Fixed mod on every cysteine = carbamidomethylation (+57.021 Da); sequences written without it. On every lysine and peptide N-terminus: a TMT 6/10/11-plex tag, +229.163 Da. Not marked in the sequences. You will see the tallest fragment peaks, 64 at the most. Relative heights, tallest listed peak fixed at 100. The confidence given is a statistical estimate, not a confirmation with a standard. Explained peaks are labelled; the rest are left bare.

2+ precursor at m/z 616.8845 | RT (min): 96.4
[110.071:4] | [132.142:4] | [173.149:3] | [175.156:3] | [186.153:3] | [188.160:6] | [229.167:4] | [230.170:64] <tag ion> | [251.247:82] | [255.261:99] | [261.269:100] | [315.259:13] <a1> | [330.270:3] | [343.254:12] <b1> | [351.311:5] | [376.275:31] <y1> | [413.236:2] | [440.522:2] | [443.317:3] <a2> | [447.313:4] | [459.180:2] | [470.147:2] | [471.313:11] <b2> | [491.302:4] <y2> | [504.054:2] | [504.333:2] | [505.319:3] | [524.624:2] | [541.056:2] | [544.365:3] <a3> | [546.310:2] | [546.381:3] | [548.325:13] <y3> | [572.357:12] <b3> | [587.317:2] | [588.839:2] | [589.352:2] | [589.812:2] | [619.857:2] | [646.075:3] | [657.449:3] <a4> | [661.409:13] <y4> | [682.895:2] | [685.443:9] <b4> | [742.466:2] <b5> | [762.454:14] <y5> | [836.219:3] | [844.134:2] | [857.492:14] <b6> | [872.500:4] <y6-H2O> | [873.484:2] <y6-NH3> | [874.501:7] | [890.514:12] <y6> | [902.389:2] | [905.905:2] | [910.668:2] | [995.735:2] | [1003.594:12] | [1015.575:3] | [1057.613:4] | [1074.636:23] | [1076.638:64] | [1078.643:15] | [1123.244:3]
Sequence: LQTLGDK [confident, 99%]
PTMs: only the fixed ones; Calculated mass: 1231.7542 Da; Precursor neutral mass: 1231.754 Da; Order not fixed by the main ion series: none

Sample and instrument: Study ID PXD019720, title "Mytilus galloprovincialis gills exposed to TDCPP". Source species: Mytilus galloprovincialis. Sample details: run type: fraction series; material: gills; mixed conditions: control, solvent control (acetone) and TDCPP 10 µg/L at 7 and 28 days; extract: high pH reversed-phase peptide fraction; fraction: fraction 5. Proteins were digested with trypsin. Measurements were performed with LTQ Orbitrap Elite as the instrument.